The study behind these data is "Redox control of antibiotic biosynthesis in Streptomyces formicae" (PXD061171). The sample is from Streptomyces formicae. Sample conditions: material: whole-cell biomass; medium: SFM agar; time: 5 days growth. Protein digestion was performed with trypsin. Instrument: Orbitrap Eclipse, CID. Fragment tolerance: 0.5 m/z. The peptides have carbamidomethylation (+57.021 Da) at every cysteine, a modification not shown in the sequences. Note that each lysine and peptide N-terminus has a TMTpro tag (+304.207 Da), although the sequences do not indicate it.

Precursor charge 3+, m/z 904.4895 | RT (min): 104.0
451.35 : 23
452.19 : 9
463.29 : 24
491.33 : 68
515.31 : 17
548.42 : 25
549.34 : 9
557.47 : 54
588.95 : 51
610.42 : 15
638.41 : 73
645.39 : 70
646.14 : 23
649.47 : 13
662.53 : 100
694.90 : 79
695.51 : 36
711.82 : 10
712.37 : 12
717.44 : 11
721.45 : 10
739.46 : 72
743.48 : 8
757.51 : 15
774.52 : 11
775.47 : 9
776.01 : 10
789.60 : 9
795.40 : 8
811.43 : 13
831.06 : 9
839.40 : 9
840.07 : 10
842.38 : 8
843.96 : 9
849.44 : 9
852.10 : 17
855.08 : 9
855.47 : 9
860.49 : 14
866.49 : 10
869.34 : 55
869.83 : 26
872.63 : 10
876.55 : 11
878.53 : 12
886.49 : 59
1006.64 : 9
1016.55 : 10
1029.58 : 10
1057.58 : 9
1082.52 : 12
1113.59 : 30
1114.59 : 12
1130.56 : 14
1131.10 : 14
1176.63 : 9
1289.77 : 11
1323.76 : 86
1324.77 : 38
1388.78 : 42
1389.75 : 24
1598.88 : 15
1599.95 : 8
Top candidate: FPPGYYFIVPLPGDETYK (confident)
Calculated mass: 2710.4544 Da
Share of listed intensity explained: 49%
Backbone bonds with an ion: 11 of 17
Protein match: Uncharacterized protein (KY5_3996, A0A291QC14)
Residues: 132-149
Species: Streptomyces formicae
Neutral mass: 2710.447 Da
Order taken from the database: P3-Y5, G13-Y17
Fragment assignments: 451.35 y1 | 452.19 y1 M+1 | 557.47 y7++ | 588.95 b7++ | 645.39 b8++ | 662.53 y9++ | 694.90 b9++ | 712.37 y10++ | 743.48 b10++ | 842.38 y12++ | 866.49 b5 | 1016.55 y6 | 1029.58 b6 | 1082.52 y16++ | 1113.59 y7 | 1114.59 y7 M+1 | 1130.56 y17++ | 1176.63 b7 | 1289.77 b8 | 1323.76 y9 | 1324.77 y9 M+1 | 1388.78 b9 | 1389.75 b9 M+1 | 1598.88 b11 | 1599.95 b11 M+1